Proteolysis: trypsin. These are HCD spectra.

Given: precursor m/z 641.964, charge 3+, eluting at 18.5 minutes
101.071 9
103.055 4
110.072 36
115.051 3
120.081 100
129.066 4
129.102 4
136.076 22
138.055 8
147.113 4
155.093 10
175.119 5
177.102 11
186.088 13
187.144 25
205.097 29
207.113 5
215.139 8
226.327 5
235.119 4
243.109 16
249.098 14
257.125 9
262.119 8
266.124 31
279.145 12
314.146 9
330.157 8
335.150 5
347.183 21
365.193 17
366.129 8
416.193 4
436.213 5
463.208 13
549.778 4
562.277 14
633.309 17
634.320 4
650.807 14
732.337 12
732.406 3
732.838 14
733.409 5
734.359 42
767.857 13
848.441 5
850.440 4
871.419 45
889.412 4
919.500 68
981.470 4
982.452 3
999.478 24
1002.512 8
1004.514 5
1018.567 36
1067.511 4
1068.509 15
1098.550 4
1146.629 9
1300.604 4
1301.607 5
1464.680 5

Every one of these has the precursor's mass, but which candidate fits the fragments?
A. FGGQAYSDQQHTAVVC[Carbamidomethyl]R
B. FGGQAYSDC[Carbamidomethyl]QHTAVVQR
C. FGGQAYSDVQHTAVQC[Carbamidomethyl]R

It's C: FGGQAYSDVQHTAVQC[Carbamidomethyl]R. Matched b and y ions per candidate: 10 for A, 9 for B and 17 for C.

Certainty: confident, 99%
Peak labels:
101.07 → imm(Q)
110.07 → imm(H)
115.05 → GG internal
120.08 → imm(F)
136.08 → imm(Y)
175.12 → y1
177.10 → a2
186.09 → GQ internal
205.10 → b2
243.11 → GGQ internal
257.13 → GQA internal
262.12 → b3
266.12 → QH internal
314.15 → GGQA internal
335.15 → y2
365.19 → VQH internal
366.13 → YSD internal
436.21 → y7++
463.21 → y3
549.78 → y9++
562.28 → y4
633.31 → y5
650.81 → y11++
732.34 → y12++
732.84 → y12++ isotope
734.36 → y6
767.86 → y13++
871.42 → y7
981.47 → y8-H2O
982.45 → y8-NH3
999.48 → y8
1098.55 → y9
1300.60 → y11
1301.61 → y11 isotope